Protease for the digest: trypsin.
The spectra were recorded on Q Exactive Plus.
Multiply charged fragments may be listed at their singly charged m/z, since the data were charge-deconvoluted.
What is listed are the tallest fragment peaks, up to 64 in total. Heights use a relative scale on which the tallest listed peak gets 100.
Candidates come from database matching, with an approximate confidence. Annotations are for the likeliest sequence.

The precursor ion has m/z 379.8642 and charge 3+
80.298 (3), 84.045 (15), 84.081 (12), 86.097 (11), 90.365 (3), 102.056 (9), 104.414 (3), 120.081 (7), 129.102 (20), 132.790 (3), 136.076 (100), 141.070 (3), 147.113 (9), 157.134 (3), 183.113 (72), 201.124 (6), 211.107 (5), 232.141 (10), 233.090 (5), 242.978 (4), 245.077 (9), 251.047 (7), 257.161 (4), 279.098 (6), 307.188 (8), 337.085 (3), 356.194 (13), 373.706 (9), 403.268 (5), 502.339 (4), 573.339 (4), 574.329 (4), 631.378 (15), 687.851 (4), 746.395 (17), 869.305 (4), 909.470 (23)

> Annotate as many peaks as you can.
y(1) at 147.113 | y(3) at 403.268 | y(4) at 502.339 | y(5) at 631.378 | y(6) at 746.395 | y(6) 2+ at 373.706 | y(7) at 909.470 | y(1)-H2O at 129.102 | y(5)-H2O 2+ at 307.188 | b(2)-H2O at 211.107 | a(1) at 102.056 | a(2) at 201.124 | int. DE at 245.077 | int. QK at 257.161 | int. YD at 279.098 | imm. E-H2O at 84.045 | imm. K-NH3 at 84.081 | imm. Y at 136.076

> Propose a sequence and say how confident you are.
1. EVYDEVQKK [99%]

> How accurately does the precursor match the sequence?
Error in ppm: -0.5 (calculated m/z 379.8644).

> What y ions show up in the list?
y1, y3, y4, y5, y6 and y7.

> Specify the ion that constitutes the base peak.
The peak at m/z 136.076 is imm. Y: the immonium ion of tyrosine.